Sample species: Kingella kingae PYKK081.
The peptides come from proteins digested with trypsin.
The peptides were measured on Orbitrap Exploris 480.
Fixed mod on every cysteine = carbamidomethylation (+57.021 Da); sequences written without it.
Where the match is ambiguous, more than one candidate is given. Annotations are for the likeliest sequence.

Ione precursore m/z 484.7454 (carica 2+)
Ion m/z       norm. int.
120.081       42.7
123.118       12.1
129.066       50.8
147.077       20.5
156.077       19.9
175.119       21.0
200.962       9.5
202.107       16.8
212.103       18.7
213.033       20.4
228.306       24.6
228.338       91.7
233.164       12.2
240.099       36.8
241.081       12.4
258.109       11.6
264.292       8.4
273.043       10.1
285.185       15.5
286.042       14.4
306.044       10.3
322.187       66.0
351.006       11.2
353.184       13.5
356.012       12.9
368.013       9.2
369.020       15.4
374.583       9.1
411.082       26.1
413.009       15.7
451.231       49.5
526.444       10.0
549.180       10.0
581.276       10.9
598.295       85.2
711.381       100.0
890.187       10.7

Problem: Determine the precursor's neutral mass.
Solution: In daltons, 967.476, from (m/z − 1.00728) × 2.

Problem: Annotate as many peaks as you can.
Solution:
175.119: y1 +R
322.187: y2 +F
451.231: y3 +E
598.295: y4 +F
711.381: y5 +L
258.109: b2 +EQ
581.276: y4-NH3
240.099: b2-H2O
241.081: b2-NH3
353.184: b3-H2O
120.081: immonium F

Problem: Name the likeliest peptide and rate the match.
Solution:
1. EQLFEFR (confidence 99%)

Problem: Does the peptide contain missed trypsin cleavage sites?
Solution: No missed cleavages.

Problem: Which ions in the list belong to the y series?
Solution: y1, y2, y3, y4 and y5.